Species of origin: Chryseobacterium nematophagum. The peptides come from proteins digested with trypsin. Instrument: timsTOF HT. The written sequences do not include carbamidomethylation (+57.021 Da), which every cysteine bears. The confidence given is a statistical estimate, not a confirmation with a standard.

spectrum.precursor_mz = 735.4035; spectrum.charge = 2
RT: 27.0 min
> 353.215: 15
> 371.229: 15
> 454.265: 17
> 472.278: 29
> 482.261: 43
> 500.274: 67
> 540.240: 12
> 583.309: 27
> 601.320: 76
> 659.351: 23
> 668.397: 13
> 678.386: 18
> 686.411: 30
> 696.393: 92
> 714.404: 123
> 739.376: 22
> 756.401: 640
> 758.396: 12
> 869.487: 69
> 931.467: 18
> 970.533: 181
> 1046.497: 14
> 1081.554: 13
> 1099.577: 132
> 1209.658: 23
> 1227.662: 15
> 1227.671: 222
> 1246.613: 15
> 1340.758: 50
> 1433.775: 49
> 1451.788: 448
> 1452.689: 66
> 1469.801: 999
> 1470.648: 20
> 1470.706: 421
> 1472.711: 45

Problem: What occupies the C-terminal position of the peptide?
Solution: Arginine, written R.

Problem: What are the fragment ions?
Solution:
- 659.351: y6
- 756.401: y7 +P
- 869.487: y8 +L
- 970.533: y9 +T
- 1099.577: y10 +E
- 1227.671: y11 +K
- 1340.758: y12 +I
- 371.229: b3 +EIK
- 500.274: b4 +E
- 601.320: b5 +T
- 714.404: b6 +L
- 739.376: y7-NH3
- 1209.658: y11-H2O
- 353.215: b3-H2O
- 482.261: b4-H2O
- 583.309: b5-H2O
- 696.393: b6-H2O
- 472.278: a4
- 686.411: a6
- 1469.801: precursor

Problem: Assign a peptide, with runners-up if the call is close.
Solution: EIKETLPGAQVER - firm

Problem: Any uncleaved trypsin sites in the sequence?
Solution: Missed cleavage count: 1; located after K3.